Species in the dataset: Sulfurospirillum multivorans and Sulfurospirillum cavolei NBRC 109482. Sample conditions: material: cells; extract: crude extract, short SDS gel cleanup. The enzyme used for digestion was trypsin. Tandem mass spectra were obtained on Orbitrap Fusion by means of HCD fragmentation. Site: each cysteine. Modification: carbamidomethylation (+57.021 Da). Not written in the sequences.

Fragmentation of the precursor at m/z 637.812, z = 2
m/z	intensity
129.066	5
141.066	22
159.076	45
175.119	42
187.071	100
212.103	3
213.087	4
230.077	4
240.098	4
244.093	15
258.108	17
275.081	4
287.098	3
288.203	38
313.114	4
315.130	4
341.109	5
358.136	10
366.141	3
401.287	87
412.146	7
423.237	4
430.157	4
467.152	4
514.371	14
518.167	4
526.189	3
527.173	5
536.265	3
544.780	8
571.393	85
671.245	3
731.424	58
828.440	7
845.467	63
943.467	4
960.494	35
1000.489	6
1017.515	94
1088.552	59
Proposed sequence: GEAGDNCGILLR
Est. probability: 99%
Modifications: only the fixed ones
Share of listed intensity explained: 94%
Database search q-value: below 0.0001
Source protein: Elongation factor Tu (tuf, A0AA86DX87)
Position in protein: 274-285
Species: Sulfurospirillum multivorans
Order not shown by the fragments: G1-E2
Assigned peaks: 187.071: b2; 1017.515: y9; 401.287: y3; 571.393: y5; 845.467: y7; 1088.552: y10; 731.424: y6; 159.076: a2; 175.119: y1; 288.203: y2; 960.494: y8; 258.108: b3; 244.093: AGD internal; 514.371: y4; 358.136: AGDN internal; 544.780: y10++; 828.440: y7-NH3; 412.146: b5-H2O; 1000.489: y9-NH3; 129.066: AG internal; 527.173: b6-NH3; 423.237: y7++; 240.098: b3-H2O; 430.157: b5; 275.081: NC internal; 230.077: DN internal; 315.130: b4; 943.467: y8-NH3; 526.189: b6-H2O; 287.098: GDN internal; 536.265: y10-NH3++